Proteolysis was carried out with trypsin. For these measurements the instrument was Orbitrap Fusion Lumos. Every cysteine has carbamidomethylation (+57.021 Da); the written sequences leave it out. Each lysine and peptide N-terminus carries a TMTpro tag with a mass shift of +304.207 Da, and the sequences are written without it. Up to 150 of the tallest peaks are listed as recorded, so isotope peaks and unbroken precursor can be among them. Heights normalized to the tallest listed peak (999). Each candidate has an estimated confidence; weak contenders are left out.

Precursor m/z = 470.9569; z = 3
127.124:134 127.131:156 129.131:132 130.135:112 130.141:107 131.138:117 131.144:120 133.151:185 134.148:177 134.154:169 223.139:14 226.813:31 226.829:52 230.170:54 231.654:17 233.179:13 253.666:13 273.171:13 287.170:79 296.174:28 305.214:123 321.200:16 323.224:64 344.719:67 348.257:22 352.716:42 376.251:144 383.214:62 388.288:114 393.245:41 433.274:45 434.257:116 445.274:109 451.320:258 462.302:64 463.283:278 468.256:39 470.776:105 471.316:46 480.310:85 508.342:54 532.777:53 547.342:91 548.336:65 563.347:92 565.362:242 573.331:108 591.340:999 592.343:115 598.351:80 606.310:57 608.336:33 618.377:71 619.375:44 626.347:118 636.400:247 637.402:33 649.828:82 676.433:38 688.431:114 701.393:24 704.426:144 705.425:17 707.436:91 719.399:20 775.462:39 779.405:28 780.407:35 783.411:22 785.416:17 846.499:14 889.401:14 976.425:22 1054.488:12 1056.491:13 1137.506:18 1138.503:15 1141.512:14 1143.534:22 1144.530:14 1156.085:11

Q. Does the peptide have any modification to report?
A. No modifications to list.

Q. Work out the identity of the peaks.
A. 451.320 is y1, 565.362 is y2, 636.400 is y3, 707.436 is y4, 376.251 is b1, 463.283 is b2, 591.340 is b3, 704.426 is b4, 775.462 is b5, 846.499 is b6, 548.336 is y2-NH3, 445.274 is b2-H2O, 573.331 is b3-H2O, 348.257 is a1, 563.347 is a3, 676.433 is a4, 305.214 is tag ion, 127.124 is reporter, 127.131 is reporter, 129.131 is reporter, 130.135 is reporter, 130.141 is reporter, 131.138 is reporter, 131.144 is reporter, 133.151 is reporter, 134.148 is reporter, 134.154 is reporter, 592.343 is b3 isotope, 637.402 is y3 isotope, 705.425 is b4 isotope

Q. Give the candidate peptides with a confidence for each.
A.
#1 ASQIAANK (99%)

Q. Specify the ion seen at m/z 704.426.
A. The peak at m/z 704.426 comes from b4, that is, the first 4 residues (ASQI), charge 1+.

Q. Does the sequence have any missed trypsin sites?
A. No missed cleavages.